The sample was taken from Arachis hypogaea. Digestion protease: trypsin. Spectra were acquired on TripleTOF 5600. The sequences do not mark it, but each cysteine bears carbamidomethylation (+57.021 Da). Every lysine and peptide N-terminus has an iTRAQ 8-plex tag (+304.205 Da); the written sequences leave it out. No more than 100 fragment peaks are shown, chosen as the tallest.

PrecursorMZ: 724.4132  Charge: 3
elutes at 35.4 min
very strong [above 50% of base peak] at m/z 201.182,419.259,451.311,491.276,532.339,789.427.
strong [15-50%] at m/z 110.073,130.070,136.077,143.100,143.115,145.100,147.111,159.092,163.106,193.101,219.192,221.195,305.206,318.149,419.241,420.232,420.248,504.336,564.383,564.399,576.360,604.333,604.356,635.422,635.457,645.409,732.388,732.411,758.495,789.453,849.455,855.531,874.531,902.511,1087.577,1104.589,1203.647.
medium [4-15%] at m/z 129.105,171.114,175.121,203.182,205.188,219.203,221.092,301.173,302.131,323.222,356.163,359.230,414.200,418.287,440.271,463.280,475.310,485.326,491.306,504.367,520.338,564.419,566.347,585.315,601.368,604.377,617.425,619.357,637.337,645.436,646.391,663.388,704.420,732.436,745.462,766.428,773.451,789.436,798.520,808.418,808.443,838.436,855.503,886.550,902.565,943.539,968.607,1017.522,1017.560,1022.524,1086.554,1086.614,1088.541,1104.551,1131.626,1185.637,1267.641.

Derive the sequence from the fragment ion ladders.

Neutral precursor mass: 2170.218 Da, from m/z 724.4132 at charge 3+.

y ladder as read from the C-terminus, with water plus a proton (19.018) as the base:
y1 451.311: +432.293 = K(+304.21)
y2 564.399: +113.088 = L/I
y? 855.531: +291.132 = tentatively Q + Y, order unknown
y? 968.607: +113.076 = L/I
Remaining mass between the last y ion and MH+: 1202.62 = a gap that this step does not resolve

b ladder, read from the N-terminal end, beginning with a proton (1.007):
b1 420.232: +419.225 = D with the terminal +304.21
b2 491.276: +71.044 = A
b3 604.356: +113.080 = L/I
b4 732.411: +128.055 = Q
b5 789.436: +57.025 = G
b6 902.511: +113.075 = L/I
b8 1104.589: +202.078 = tentatively A + M, or D + S, or T + T, order unknown
b9 1203.647: +99.058 = V

So far the sequence reads DALQGL[202.078 Da]VL[291.132 Da]LK, with masses in place of the unread parts. L is written for L/I.

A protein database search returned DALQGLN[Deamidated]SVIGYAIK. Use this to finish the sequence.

Gap 202.078 -> N[Deamidated]S (202.059)
Gap 291.132 -> GYA (291.122)
The whole peptide comes to 2170.246 Da, against 2170.218 measured.

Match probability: 0.99
Labelled peaks:
imm. Y: 136.077
int(N[Deamidated]SV): 302.131
int(QGLN[Deamidated]): 414.200
b1: 420.232
y1: 451.311
a2: 463.280
b2: 491.276
y2: 564.399
a3: 576.360
b3: 604.356
y3-H2O: 617.425
a4: 704.420
b4: 732.411
b5: 789.436
y5: 855.531
a6: 874.531
b6: 902.511
y6: 968.607
b7: 1017.560
b8-H2O: 1086.554
b8-NH3: 1087.577
b8: 1104.589
b9-H2O: 1185.637
b9: 1203.647